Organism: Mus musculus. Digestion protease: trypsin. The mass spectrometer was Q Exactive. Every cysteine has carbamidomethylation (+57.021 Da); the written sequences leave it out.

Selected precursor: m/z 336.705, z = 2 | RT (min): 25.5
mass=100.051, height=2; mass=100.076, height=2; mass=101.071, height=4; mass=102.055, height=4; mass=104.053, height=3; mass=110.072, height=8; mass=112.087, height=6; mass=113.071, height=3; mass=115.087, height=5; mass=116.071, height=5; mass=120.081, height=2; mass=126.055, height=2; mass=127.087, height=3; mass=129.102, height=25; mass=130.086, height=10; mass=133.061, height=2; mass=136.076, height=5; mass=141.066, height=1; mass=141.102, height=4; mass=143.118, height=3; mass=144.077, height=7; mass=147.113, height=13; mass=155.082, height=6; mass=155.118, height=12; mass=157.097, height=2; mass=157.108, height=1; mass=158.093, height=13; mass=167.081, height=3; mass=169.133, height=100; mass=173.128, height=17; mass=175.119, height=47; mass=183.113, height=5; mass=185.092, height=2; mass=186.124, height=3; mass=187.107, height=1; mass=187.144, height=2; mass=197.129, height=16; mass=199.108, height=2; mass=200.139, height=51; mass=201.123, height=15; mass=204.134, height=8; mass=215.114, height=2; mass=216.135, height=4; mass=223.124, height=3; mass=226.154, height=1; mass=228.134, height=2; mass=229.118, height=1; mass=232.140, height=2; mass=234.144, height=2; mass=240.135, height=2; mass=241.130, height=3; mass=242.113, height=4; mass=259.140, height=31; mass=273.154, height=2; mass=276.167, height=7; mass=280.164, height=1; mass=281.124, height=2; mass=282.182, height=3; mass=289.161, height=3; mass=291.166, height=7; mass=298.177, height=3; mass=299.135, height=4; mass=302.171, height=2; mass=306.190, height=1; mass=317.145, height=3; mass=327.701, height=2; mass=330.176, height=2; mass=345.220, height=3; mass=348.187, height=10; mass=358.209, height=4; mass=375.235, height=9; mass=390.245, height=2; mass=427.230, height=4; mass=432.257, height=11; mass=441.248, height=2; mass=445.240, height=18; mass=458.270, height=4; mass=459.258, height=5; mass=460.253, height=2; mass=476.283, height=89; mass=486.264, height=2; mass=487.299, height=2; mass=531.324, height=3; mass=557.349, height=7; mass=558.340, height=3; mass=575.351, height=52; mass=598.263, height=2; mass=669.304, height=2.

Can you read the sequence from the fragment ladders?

Precursor neutral mass is 671.395 Da (m/z 336.705, charge state 2+).

y ladder, starting at 19.018 for water plus a proton, read from the C-terminus:
y1 147.113: +128.095 = K
y2 234.144: +87.031 = S
y3 291.166: +57.022 = G
y4 348.187: +57.021 = G
y5 476.283: +128.096 = K
y6 575.351: +99.068 = V
Final y -> MH+: 97.05 = P

For the matched peptide, PVKGGSK, the calculated mass is 671.397 Da.

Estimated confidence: high
Explained peaks: y1 at 147.113 | y2 at 234.144 | y3 at 291.166 | y4 at 348.187 | y5 at 476.283 | y6 at 575.351 | b2 at 197.129 | y1-H2O at 129.102 | y1-NH3 at 130.086 | y2-H2O at 216.135 | y3-H2O at 273.154 | y4-H2O at 330.176 | y5-H2O at 458.270 | y5-NH3 at 459.258 | b4-NH3++ at 183.113 | a2 at 169.133 | precursor-H2O++ at 327.701 | internal KG at 186.124